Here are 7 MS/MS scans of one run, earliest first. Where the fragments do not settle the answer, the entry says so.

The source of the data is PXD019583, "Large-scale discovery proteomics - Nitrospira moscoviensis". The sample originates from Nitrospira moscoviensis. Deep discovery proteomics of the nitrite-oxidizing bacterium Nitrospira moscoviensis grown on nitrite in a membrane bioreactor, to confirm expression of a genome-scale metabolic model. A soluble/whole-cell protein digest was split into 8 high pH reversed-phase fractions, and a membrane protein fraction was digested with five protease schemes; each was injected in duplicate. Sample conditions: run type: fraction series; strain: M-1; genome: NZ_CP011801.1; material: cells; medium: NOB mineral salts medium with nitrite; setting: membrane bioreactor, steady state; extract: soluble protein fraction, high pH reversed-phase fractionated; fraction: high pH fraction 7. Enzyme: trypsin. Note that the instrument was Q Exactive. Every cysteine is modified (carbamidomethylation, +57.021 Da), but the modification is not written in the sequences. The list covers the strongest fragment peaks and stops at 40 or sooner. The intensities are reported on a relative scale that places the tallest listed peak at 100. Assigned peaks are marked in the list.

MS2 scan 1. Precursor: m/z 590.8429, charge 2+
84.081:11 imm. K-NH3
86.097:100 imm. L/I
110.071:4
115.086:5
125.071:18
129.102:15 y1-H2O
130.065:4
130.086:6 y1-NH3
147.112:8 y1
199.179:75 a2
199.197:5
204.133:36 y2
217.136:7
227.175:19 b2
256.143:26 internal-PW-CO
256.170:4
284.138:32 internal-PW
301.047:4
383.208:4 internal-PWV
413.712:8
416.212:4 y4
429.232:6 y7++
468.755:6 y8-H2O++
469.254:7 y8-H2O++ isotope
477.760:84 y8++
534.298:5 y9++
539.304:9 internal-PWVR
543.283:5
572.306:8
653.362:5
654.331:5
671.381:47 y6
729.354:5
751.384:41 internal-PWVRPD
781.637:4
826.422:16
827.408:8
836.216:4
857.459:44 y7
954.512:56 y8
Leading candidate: ILPWVRPDGK [0.99]

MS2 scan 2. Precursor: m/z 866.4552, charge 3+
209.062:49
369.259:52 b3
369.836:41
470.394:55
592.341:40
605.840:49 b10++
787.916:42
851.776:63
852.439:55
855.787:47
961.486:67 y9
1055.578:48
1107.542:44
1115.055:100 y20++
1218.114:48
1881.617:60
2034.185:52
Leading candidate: VLRPQPTFDRPTVEGGAWTQVSR [0.60]

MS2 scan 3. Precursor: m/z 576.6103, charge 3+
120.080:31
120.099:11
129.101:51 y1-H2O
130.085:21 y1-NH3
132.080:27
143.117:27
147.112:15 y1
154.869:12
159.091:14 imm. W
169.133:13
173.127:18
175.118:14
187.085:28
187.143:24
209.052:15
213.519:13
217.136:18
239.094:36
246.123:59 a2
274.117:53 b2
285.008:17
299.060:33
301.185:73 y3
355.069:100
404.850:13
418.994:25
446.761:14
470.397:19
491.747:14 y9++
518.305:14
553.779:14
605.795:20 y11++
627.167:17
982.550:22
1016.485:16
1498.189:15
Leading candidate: SWLMPMHQTDSLPGK [0.90]

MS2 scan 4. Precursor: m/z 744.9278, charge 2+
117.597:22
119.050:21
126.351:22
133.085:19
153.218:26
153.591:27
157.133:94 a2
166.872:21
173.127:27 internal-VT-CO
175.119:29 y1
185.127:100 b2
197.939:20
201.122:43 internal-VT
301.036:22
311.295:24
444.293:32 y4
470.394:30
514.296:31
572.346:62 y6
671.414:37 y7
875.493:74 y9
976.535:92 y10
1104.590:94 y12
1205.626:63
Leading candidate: ALVTGATGFVGAAVVR [0.90]

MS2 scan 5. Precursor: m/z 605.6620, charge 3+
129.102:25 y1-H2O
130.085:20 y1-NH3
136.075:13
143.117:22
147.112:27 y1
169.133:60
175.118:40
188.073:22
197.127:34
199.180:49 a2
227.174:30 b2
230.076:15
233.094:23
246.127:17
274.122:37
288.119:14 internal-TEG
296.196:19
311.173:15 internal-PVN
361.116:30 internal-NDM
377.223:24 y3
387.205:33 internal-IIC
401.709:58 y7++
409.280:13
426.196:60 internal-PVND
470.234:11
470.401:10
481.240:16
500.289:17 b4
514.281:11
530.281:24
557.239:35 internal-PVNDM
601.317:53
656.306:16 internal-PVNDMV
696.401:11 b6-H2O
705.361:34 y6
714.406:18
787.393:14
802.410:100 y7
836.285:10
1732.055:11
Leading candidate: LIICITEGIPVNDMVK [0.90]

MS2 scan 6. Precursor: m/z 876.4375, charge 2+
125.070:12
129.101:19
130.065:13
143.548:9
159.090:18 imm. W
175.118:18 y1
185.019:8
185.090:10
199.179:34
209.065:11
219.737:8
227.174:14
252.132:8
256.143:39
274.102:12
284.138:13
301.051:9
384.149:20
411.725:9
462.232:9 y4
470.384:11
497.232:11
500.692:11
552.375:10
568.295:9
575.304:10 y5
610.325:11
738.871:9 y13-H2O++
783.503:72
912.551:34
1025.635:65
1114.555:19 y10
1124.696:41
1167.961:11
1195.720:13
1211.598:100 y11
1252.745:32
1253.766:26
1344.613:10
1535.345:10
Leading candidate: GLSPWPGAYTFLSAER [0.90]
Probable co-eluting peptide: LIDGTGAVLEPATLLIR/2 at m/z 876.51, with b2 227.174, y7 783.503, y8 912.551, y9 1025.635, y10 1124.696

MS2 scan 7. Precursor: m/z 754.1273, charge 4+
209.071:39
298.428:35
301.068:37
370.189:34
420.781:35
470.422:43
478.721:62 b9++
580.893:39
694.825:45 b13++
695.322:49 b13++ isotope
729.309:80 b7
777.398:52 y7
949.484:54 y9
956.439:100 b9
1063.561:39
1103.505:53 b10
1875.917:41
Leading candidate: ADGREEALNFVADYLSSLITATEIESAK [0.60]